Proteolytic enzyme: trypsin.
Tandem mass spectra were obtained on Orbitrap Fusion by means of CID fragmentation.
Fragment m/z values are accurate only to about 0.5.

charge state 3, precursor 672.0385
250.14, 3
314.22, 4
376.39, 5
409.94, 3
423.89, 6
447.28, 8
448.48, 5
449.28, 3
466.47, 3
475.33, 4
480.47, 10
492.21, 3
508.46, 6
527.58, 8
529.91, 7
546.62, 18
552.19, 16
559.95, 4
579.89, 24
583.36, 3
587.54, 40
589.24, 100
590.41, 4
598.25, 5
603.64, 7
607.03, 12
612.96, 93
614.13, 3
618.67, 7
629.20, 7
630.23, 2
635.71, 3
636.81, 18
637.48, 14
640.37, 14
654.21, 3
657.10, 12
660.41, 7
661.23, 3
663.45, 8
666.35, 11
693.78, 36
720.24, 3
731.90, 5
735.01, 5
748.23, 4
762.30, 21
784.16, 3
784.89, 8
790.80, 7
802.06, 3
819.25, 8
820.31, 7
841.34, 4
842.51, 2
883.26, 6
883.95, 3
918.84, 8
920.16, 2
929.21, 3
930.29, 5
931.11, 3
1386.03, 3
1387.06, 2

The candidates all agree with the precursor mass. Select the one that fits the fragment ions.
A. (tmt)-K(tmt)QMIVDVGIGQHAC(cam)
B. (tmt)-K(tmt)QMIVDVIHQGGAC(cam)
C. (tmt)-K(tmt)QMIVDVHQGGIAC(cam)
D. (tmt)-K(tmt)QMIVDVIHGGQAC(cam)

Choice D, (tmt)-K(tmt)QMIVDVIHGGQAC(cam).

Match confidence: near certain
Assigned peaks:
| m/z | ion |
|---|---|
| 250.14 | y2 |
| 423.89 | b3 2+ |
| 480.47 | b4 2+ |
| 492.21 | y5 |
| 529.91 | b5 2+ |
| 546.62 | b11 3+ |
| 587.54 | b1 or b6 2+ |
| 589.24 | b12 3+ |
| 607.03 | b13-H2O 3+ or b13-NH3 3+ |
| 612.96 | b13 3+ |
| 629.20 | y6 |
| 630.23 | y6 isotope |
| 636.81 | b7 2+ |
| 666.35 | prec-H2O 3+ |
| 693.78 | b8 2+ |
| 762.30 | b9 2+ |
| 819.25 | b11 2+ |
| 841.34 | y8 |
| 842.51 | y8 isotope |
| 883.26 | b12 2+ |
| 918.84 | b13 2+ |
| 1386.03 | b8 |
| 1387.06 | b8 isotope |